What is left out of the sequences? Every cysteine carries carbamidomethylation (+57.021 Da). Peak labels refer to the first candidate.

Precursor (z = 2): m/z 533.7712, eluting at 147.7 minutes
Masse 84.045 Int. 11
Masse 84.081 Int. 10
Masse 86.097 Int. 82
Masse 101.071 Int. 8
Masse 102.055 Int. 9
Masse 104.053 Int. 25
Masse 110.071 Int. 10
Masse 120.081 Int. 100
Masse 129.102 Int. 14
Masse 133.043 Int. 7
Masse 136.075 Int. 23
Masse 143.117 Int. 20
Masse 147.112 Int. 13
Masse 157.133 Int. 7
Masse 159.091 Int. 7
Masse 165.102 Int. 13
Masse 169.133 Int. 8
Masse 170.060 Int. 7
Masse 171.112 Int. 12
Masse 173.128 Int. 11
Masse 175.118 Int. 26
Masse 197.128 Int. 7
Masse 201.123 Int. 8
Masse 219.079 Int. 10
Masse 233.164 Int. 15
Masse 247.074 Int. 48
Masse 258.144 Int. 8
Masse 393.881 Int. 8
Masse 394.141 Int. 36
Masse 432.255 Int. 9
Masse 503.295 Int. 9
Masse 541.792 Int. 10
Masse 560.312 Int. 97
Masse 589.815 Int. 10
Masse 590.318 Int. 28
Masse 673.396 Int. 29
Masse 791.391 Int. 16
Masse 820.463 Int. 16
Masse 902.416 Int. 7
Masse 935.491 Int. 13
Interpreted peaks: 86.097 L/I immonium; 104.053 M immonium; 120.081 F immonium; 143.117 int IG-CO; 171.112 int IG; 175.118 y1; 219.079 a2; 247.074 b2; 258.144 int ASV; 394.141 b3; 432.255 y4; 503.295 y5; 560.312 y6; 673.396 y7; 820.463 y8; 935.491 y9
Call: MDFIGAASVR [almost certain]
Elemental formula: C46H75N13O14S
Bonds covered: 7 of 9
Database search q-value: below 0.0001
Order not fixed by the main ion series: A7-V9

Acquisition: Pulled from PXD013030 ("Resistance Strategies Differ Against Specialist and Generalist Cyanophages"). Conditions of this sample: organism: Synechococcus; treatment: cyanophage infection. Enzymatic digestion was performed using trypsin. Precursors were fragmented using HCD; instrument: Q Exactive.